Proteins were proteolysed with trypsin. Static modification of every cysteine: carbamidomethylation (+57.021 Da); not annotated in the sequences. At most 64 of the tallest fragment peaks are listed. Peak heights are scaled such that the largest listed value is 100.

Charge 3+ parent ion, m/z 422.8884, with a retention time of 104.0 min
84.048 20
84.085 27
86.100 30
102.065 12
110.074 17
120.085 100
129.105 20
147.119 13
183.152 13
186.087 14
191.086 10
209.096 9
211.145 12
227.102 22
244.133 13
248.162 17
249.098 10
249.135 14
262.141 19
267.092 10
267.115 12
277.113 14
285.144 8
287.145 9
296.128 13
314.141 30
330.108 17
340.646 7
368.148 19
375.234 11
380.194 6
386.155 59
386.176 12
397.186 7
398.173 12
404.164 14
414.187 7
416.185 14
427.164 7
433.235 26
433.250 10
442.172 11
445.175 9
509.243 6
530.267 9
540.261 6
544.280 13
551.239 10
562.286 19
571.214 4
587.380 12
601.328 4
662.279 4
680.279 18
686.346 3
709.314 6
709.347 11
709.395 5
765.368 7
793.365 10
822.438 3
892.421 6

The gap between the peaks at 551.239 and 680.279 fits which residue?
The residue mass of glutamate (E) is 129.043, which matches the gap of 129.040.

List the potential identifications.
HEHFELVLDK, almost certain

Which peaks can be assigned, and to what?
y_2 at 262.141; y_5 at 587.380; b_3 at 404.164; b_4 at 551.239; b_5 at 680.279; b_5^2+ at 340.646; b_6 at 793.365; b_6^2+ at 397.186; b_7 at 892.421; y_2-H2O at 244.133; b_2-H2O at 249.098; b_3-H2O at 386.155; b_4-H2O^2+ at 267.115; b_5-H2O at 662.279; a_6 at 765.368; Imm-H at 110.074